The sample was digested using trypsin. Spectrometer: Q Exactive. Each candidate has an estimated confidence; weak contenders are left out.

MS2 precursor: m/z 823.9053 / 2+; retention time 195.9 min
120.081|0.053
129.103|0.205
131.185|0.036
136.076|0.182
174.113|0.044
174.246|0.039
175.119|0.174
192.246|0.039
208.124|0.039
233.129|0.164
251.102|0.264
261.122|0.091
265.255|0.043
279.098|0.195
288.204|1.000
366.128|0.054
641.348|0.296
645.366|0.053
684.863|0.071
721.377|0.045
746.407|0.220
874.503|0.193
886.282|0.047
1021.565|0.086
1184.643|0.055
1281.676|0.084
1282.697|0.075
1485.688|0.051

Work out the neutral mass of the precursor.
Result 1645.796 Da; calc: (m/z − 1.00728) × 2.

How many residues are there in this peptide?
It has 13 residues.

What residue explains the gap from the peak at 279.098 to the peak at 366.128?
Gap 87.030: serine (S), residue mass 87.032.

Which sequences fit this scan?
DYSPYFKTIEDLR, very high

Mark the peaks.
175.12 y1, 288.20 y2, 746.41 y6, 874.50 y7, 1021.57 y8, 1184.64 y9, 1281.68 y10, 641.35 y10^2, 684.86 y11^2, 279.10 b2, 366.13 b3, 251.10 a2, 233.13 internal PY-CO, 261.12 internal PY, 120.08 immonium F, 136.08 immonium Y

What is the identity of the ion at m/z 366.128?
The ion b3 accounts for m/z 366.128: the first 3 residues (DYS), charge 1+.